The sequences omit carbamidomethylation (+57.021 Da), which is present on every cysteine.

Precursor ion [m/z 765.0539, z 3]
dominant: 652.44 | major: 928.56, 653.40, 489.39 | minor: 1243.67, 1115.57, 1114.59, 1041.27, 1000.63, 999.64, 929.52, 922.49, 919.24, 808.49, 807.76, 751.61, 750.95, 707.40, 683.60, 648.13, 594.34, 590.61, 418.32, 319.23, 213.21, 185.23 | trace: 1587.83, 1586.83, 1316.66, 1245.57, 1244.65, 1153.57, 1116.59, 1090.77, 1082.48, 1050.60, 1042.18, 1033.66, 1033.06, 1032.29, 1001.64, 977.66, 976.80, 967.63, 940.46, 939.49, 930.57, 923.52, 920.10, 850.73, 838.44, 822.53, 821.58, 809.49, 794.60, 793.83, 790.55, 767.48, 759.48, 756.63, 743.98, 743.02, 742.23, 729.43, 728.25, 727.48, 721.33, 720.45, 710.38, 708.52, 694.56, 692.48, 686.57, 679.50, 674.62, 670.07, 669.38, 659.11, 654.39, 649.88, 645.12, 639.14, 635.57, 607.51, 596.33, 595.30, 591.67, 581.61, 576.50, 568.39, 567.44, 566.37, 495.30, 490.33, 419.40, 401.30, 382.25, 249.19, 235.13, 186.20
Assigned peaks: y6 652.44, y6 13C 653.40, y5 489.39, y8 928.56, y10 1114.59, a2 185.23, y9 999.64, y8 13C 929.52, b6 707.40, y18^2+ 1041.27, b5 594.34, b11^2+ 648.13, y10 13C 1115.57, b12^2+ 683.60, y11 1243.67, b2 213.21, y4 418.32, y16^2+ 919.24, y3 319.23, y9 13C 1000.63, b7 808.49, b8 922.49, b10^2+ 590.61, y11 13C 1244.65, b14^2+ 821.58, a5 566.37, y18-H2O^2+ 1032.29, y15^2+ 850.73, y5 13C 490.33, b6 13C 708.52, y14 13C 1587.83, y14 1586.83, y19^2+ 1090.77, b8 13C 923.52, b7 13C 809.49, b5 13C 595.30, y12^2+ 686.57, y4 13C 419.40, y4-NH3 401.30, b7-H2O 790.55, b9-NH3 1033.66, b9 1050.60
Peptide: LVEDHITNKEDAYIYAVGSR (prob. 99%)
Theoretical neutral mass: 2292.1386 Da
Mass error: +0.5 ppm
Explained intensity: 67%
Bond coverage: 15 of 19
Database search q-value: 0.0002
Precursor neutral mass: 2292.140 Da
Order taken from the database: E3-D4, Y13-I14, G18-R20

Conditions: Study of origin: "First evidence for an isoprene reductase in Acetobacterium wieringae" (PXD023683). Sample conditions: organism: enrichment culture (Acetobacterium wieringae and Comamonas sp.); material: cells; medium: H2/bicarbonate minimal medium; treatment: isoprene; time: 10 days. The sample was digested using trypsin. Instrument: Orbitrap Fusion Lumos; fragmentation: HCD. The fragment scans are low resolution (about ±0.5 m/z).